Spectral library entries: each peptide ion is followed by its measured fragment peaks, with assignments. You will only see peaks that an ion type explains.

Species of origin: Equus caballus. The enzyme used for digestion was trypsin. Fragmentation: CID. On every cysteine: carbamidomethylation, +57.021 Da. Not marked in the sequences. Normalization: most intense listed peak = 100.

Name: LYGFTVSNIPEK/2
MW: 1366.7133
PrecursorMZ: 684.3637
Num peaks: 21
86.096 49 imm L/I
136.075 39 imm Y
147.113 18 y1
201.121 7 int. TV
211.143 8 int. IP
249.159 100 a2
258.145 6 y2-H2O
277.154 99 b2
334.173 38 b3
368.157 7 int. YGF
373.206 79 y3
453.247 17 a4
481.241 8 b4
486.297 7 y4
600.343 19 y5
675.367 18 p-H2O 2+
675.856 10 p-NH3 2+
687.367 18 y6
786.426 25 y7
887.479 18 y8
1091.568 64 y10
Assignment confidence: very strong